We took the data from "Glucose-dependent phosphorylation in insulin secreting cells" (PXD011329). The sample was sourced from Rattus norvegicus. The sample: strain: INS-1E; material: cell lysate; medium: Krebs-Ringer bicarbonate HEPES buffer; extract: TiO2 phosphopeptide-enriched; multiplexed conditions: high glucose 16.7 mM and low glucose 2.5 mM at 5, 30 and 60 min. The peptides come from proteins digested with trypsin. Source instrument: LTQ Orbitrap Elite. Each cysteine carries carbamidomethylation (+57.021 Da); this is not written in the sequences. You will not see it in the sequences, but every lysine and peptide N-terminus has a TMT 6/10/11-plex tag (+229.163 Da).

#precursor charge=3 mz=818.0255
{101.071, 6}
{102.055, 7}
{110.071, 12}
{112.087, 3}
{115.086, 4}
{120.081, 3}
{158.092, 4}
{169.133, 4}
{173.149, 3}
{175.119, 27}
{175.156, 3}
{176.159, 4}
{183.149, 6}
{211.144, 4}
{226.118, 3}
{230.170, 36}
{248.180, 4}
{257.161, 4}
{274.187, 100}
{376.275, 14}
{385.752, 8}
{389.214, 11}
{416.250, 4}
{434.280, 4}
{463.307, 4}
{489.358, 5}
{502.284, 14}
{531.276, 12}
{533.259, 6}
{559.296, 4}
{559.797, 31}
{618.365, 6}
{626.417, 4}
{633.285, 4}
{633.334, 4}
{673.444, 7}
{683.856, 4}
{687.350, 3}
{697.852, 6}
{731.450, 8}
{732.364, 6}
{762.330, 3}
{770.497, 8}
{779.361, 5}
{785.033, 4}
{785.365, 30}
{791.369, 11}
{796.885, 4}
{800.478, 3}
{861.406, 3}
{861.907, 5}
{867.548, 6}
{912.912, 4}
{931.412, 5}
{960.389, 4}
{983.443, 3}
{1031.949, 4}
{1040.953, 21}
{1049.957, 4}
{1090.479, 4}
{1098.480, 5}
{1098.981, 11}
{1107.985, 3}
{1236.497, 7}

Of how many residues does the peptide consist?
15 residues.

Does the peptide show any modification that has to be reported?
Yes, it is modified: phosphorylation on S8.

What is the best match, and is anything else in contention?
  WDKDDFES[Phospho]EEEDDVR 99%

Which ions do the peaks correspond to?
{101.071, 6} n/a
{102.055, 7} imm E
{110.071, 12} n/a
{112.087, 3} imm R-NH3
{115.086, 4} n/a
{120.081, 3} imm F
{158.092, 4} y1-NH3
{169.133, 4} n/a
{173.149, 3} n/a
{175.119, 27} y1
{175.156, 3} n/a
{176.159, 4} n/a
{183.149, 6} n/a
{211.144, 4} n/a
{226.118, 3} n/a
{230.170, 36} cleaved tag
{248.180, 4} n/a
{257.161, 4} y2-NH3
{274.187, 100} y2
{376.275, 14} n/a
{385.752, 8} n/a
{389.214, 11} y3
{416.250, 4} b1
{434.280, 4} n/a
{463.307, 4} n/a
{489.358, 5} n/a
{502.284, 14} b4++
{531.276, 12} b2
{533.259, 6} n/a
{559.296, 4} n/a
{559.797, 31} b5++
{618.365, 6} n/a
{626.417, 4} n/a
{633.285, 4} y5
{633.334, 4} b6++
{673.444, 7} n/a
{683.856, 4} n/a
{687.350, 3} n/a
{697.852, 6} b7++
{731.450, 8} n/a
{732.364, 6} b8-H3PO4++
{762.330, 3} y6
{770.497, 8} n/a
{779.361, 5} n/a
{785.033, 4} n/a
{785.365, 30} precursor-H3PO4+++
{791.369, 11} n/a
{796.885, 4} b9-H3PO4++
{800.478, 3} n/a
{861.406, 3} b10-H3PO4++
{861.907, 5} b10-H3PO4++ 13C
{867.548, 6} n/a
{912.912, 4} n/a
{931.412, 5} n/a
{960.389, 4} y8-H3PO4
{983.443, 3} b12-H3PO4++
{1031.949, 4} n/a
{1040.953, 21} b13-H3PO4++
{1049.957, 4} n/a
{1090.479, 4} b14-H3PO4++
{1098.480, 5} n/a
{1098.981, 11} n/a
{1107.985, 3} n/a
{1236.497, 7} y10-H3PO4

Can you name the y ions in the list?
y1, y2, y3, y5 and y6.

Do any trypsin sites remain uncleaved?
1, located after K3.

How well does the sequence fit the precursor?
The error is +1.1 ppm, given a calculated m/z of 818.0246.